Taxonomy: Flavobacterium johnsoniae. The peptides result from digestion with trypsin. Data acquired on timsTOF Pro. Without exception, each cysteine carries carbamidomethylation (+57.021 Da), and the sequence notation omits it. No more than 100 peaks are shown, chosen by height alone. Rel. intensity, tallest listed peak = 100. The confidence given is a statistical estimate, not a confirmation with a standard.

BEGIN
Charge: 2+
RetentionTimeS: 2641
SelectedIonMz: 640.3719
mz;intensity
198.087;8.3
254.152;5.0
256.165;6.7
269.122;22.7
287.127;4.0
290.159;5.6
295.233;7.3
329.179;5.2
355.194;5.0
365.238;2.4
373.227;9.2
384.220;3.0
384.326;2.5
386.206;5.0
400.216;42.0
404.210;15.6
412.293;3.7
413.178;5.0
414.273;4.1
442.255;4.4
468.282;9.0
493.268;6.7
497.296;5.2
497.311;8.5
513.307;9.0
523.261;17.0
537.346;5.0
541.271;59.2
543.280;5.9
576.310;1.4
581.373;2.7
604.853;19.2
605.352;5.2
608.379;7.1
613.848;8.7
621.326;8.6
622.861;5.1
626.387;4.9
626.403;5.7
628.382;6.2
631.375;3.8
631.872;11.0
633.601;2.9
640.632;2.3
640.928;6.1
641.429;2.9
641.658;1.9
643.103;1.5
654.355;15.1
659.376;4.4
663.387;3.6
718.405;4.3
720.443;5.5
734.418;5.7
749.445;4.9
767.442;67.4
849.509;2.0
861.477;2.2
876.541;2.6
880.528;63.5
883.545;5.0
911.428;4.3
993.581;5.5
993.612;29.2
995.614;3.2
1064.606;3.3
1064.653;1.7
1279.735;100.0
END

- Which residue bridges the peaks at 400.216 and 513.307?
  The spacing of 113.091 matches leucine or isoleucine (L/I), whose residue mass is 113.084.

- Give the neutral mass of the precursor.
  First m/z − 1.00728, then × 2: 1278.729 Da.

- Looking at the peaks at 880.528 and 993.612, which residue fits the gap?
  That is a gap of 113.084, so it matches leucine or isoleucine (L/I) (residue mass 113.084).

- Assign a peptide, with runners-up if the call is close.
  AGSAIILLHEGAK
Estimated confidence: firm
Other possibilities: none

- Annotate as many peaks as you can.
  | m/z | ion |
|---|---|
| 198.087 | b3-H2O |
| 269.122 | b4-H2O |
| 384.220 | y7 2+ |
| 386.206 | y4-H2O |
| 400.216 | b5 |
| 404.210 | y4 |
| 497.311 | y9 2+ |
| 513.307 | b6 |
| 523.261 | y5-H2O |
| 541.271 | y5 |
| 604.853 | y12 2+ |
| 605.352 | y12 2+ isotope |
| 608.379 | b7-H2O |
| 626.387 | b7 |
| 631.375 | p-H2O 2+ |
| 654.355 | y6 |
| 749.445 | y7-H2O |
| 767.442 | y7 |
| 876.541 | b9 |
| 880.528 | y8 |
| 993.612 | y9 |
| 1064.653 | y10 |
| 1279.735 | p |

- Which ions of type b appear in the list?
  b5, b6, b7 and b9.

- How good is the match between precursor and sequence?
  The calculated m/z comes out at 640.3721, for an error of -0.3 ppm.

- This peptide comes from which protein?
  SH3 domain-containing protein (SAMN05444388_10992, A0A1M5S1F8), residues 204 to 216.